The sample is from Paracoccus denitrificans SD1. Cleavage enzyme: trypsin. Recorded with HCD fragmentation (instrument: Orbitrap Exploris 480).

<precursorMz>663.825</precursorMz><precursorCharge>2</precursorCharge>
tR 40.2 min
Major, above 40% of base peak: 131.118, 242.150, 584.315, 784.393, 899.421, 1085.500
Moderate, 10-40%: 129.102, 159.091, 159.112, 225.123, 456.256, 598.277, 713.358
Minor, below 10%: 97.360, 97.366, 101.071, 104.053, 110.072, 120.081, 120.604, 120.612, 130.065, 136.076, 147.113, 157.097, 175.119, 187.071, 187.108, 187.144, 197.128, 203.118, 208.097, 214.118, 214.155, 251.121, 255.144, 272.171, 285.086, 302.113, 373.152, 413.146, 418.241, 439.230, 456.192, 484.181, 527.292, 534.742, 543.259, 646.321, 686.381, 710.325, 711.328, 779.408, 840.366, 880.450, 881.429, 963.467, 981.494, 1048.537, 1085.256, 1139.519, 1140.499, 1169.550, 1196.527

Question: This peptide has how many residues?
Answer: Peptide length = 12 residues.

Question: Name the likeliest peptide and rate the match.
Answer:
- LQWDAEGAPSPR [almost certain, 99%]

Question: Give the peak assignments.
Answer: 175.119 is y1, 272.171 is y2, 456.256 is y4, 527.292 is y5, 584.315 is y6, 713.358 is y7, 784.393 is y8, 899.421 is y9, 1085.500 is y10, 242.150 is b2, 543.259 is b4, 255.144 is y2-NH3, 439.230 is y4-NH3, 534.742 is y10-NH3^2, 1196.527 is y11-NH3, 598.277 is y11-H2O^2, 225.123 is b2-NH3, 214.155 is a2, 187.071 is internal-DA, 302.113 is internal-WD, 373.152 is internal-WDA, 101.071 is imm. Q, 159.091 is imm. W

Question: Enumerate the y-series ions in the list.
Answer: y1, y2, y4, y5, y6, y7, y8, y9 and y10.

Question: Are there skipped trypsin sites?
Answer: Zero missed sites.

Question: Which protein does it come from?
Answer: Filamentation induced by cAMP protein Fic (Pden_1534, A1B290), residues 174 to 185.

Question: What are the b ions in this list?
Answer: b2 and b4.